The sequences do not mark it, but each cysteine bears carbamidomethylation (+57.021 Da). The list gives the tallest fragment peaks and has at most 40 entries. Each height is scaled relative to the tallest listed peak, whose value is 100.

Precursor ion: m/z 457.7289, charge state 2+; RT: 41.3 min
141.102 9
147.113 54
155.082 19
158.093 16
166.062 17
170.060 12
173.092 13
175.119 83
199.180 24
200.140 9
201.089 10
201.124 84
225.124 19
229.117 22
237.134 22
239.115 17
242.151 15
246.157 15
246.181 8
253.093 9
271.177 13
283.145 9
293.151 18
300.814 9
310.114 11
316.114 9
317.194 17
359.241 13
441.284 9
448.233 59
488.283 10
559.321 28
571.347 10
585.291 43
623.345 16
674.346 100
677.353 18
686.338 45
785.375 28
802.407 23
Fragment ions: 175.119 [y1 +R], 246.157 [y2 +A], 317.194 [y3 +A], 448.233 [y4 +M], 585.291 [y5 +H], 293.151 [y5 2+], 686.338 [y6 +T], 229.117 [b2 +DL], 158.093 [y1-NH3], 201.124 [a2], 239.115 [internal TH]
Call: DLTHMAAR, confident
Mods: none
Chemical formula: C37H63N13O12S
Theoretical neutral mass: 913.4440 Da
Share of listed intensity explained: 43%
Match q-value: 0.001
Taxon: Rattus norvegicus
Measured neutral mass: 913.443 Da
Residues whose order the peaks leave open: D1-L2

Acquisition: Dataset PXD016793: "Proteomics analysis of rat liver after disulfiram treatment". Derived from Rattus norvegicus. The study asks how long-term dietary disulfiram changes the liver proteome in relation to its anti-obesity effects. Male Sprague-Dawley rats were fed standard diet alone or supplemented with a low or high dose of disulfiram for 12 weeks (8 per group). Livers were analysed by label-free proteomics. Experimental condition: strain: Sprague-Dawley; material: liver; treatment: disulfiram; dose: 100 mg/kg body weight; medium: standard diet; time: 12 weeks. Proteins were cut into peptides with trypsin. Acquisition details: instrument Q Exactive, fragmentation HCD.